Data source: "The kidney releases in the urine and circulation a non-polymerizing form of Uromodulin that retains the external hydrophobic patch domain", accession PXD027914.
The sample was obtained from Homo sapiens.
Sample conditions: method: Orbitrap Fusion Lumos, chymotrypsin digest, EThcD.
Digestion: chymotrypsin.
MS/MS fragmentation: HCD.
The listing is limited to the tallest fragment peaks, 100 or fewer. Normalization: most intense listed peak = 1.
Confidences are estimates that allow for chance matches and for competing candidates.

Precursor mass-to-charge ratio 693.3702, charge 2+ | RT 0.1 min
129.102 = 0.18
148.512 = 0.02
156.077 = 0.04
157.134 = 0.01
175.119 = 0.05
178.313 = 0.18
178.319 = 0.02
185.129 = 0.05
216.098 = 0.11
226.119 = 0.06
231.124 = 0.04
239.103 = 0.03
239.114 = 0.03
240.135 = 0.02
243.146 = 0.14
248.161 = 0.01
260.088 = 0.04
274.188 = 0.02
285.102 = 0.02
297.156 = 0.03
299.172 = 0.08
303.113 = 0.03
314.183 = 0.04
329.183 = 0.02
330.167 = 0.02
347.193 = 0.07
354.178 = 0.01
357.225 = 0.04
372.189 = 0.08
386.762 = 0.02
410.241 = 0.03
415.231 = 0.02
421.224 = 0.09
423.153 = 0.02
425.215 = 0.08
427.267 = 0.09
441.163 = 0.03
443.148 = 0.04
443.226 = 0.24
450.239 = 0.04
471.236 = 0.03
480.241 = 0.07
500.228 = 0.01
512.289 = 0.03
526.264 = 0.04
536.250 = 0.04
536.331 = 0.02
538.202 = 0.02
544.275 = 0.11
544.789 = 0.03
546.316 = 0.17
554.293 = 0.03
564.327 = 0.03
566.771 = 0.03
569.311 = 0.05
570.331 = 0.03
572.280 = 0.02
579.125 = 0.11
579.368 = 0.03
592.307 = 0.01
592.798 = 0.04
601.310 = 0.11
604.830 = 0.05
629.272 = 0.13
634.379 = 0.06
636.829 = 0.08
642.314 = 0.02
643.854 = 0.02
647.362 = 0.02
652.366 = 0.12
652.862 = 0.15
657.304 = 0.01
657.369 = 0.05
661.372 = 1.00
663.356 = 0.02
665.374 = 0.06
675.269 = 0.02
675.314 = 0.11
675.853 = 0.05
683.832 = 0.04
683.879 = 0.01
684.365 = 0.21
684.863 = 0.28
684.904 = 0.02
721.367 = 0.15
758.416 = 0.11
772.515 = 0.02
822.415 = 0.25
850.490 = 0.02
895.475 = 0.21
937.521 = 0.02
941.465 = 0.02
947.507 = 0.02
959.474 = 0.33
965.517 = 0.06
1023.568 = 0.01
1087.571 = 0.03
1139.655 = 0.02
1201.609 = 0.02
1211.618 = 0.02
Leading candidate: IANKHTGKDM[Oxidation]VR (prob. 0.99)
Bonds covered: 10 of 11 | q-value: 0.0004 | Species: Homo sapiens | Neutral mass: 1384.726 Da | Peptide ends: one end was not made by the enzyme | Order taken from the database: G7-K8
Interpreted peaks: 175.12 y1, 274.19 y2, 421.22 y3, 536.25 y4, 721.37 y6, 822.42 y7, 959.47 y8, 480.24 y8(2+), 1087.57 y9, 1201.61 y10, 601.31 y10(2+), 636.83 y11(2+), 185.13 b2, 299.17 b3, 427.27 b4, 564.33 b5, 665.37 b6, 850.49 b8, 965.52 b9, 1211.62 b11, 357.23 y3-CH4SO, 657.37 y6-CH4SO, 758.42 y7-CH4SO, 895.48 y8-CH4SO, 941.47 y8-H2O, 471.24 y8-H2O(2+), 1023.57 y9-CH4SO, 569.31 y10-CH4SO(2+), 592.31 y10-H2O(2+), 592.80 y10-NH3(2+), 604.83 y11-CH4SO(2+), 410.24 b4-NH3, 546.32 b5-H2O, 647.36 b6-H2O, 947.51 b9-H2O, 157.13 a2, 536.33 a5, 937.52 a9, 661.37 prec-CH4SO(2+), 684.37 prec-H2O(2+), 684.86 prec-NH3(2+), 314.18 internal-ANK